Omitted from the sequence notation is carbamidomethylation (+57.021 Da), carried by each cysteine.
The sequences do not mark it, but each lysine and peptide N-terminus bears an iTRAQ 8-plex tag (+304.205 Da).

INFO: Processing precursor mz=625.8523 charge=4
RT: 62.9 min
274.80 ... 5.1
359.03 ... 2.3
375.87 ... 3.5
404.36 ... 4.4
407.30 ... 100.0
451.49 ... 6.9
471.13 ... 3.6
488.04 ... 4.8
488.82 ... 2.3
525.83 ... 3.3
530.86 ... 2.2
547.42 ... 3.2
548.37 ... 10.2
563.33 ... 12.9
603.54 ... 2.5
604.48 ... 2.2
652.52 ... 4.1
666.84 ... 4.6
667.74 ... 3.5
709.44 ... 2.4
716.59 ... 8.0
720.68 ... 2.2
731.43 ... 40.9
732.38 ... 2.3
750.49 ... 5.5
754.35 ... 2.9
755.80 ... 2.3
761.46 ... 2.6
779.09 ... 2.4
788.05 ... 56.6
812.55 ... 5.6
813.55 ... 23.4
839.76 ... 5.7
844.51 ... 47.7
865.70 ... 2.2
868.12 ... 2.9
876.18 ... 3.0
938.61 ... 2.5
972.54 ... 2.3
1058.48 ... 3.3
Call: VAQM[Oxidation]PQEEVELLPPAPK, 90%
PTMs: oxidation on M4
Theoretical neutral mass: 2499.3868 Da
Error: -2.7 ppm
Share of listed intensity explained: 78%
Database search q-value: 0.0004
Source protein: Brd3 protein (Brd3, A0A0G2K5C4)
Residues the ladder does not order: A2-Q3, P5-E10, P14-A15
Marked peaks:
- y2^2, 274.80
- b1, 404.36
- y5^2, 407.30
- y1, 451.49
- y2, 548.37
- b3, 603.54
- y4, 716.59
- b10^2, 731.43
- b4, 750.49
- b11-H2O^2, 779.09
- b11^2, 788.05
- y5, 813.55
- b12^2, 844.51
- y13^2, 876.18

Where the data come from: Source species: Rattus rattus. Experimental condition: material: INS-1E insulinoma cells; strain: INS-1E. Peptides were produced with trypsin as the protease. The peptide ions were fragmented by CID; the mass spectrometer was LTQ Orbitrap Velos. The fragment scans are low resolution (about ±0.5 m/z).